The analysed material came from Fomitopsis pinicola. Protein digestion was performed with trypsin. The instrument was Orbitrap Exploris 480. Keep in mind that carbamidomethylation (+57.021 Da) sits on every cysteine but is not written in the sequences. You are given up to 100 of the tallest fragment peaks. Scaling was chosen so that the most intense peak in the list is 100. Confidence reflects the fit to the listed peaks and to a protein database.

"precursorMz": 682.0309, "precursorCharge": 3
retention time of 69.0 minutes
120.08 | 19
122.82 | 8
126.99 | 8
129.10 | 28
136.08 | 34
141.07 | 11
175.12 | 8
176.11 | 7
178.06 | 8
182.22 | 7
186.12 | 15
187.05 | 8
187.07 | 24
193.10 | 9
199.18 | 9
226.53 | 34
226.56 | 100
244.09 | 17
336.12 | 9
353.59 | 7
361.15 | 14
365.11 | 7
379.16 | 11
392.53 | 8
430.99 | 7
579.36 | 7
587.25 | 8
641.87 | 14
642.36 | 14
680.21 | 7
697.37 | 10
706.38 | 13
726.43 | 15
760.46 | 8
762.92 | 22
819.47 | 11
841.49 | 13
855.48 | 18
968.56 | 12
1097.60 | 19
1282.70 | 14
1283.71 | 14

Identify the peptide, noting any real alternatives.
{"ADGYILEGKELEFYLRK": "99%"}

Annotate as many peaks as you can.
imm(Y) 136.08
y1-H2O 129.10
b2 187.07
y12²⁺ 762.92
imm(F) 120.08
y8 1097.60
y6 855.48
b3 244.09
y5 726.43
y10 M+1 1283.71
y10 1282.70
y11²⁺ 706.38
y7 968.56
y13²⁺ 819.47
y11-H2O²⁺ 697.37
y4 579.36

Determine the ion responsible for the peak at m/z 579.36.
The identity of the m/z 579.36 peak is y4: the last 4 residues (YLRK), charge 1+.

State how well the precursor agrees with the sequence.
Expected m/z 682.0298; deviation +1.6 ppm.

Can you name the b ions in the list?
b2 and b3.